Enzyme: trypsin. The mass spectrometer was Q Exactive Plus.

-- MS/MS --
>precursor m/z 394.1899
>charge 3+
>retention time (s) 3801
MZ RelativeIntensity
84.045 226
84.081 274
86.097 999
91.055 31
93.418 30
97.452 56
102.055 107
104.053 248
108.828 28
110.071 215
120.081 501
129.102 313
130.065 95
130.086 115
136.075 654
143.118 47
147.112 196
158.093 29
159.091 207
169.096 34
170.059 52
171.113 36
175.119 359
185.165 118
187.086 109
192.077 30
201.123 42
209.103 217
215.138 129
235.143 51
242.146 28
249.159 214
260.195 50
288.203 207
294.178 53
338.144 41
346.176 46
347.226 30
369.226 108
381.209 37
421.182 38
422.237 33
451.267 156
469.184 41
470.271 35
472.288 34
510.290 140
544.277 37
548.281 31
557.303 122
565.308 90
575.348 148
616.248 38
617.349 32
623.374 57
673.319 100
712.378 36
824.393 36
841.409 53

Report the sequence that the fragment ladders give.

Charge 3+ and m/z 394.1899 put the neutral mass of the precursor at 1179.548 Da.

From the C-terminus, the y series, with water plus one proton (19.018) as its origin:
y1 175.119: +156.101 = R
y2 288.203: +113.084 = L/I
y3 451.267: +163.064 = Y
y4 565.308: +114.041 = N
y5 712.378: +147.070 = F
y6 841.409: +129.031 = E
From the last y ion to the whole peptide (MH+): 339.15 = residues left unassigned

Reading from the N-terminal end, the b series starts at a proton (1.007):
b? 469.184: +468.177 = residues left unassigned
b? 616.248: +147.064 = F

The steps fix <gap 339.15>EFNYLR, where a mass stands for residues that they leave open. Leu and Ile weigh the same, so both are written L.

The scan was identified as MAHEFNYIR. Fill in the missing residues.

339.15 = MAH (calculated 339.137)
Total: 1179.550 Da calculated, 1179.548 Da from the precursor.

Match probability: 99%
Peak annotations: 84.045 -> imm E-H2O, 86.097 -> imm L/I, 102.055 -> imm E, 104.053 -> imm M, 110.071 -> imm H, 120.081 -> imm F, 136.075 -> imm Y, 158.093 -> y1-NH3, 175.119 -> y1, 209.103 -> AH internal, 288.203 -> y2, 338.144 -> AHE internal, 451.267 -> y3, 469.184 -> b4, 548.281 -> y4-NH3, 565.308 -> y4, 616.248 -> b5, 712.378 -> y5, 824.393 -> y6-NH3, 841.409 -> y6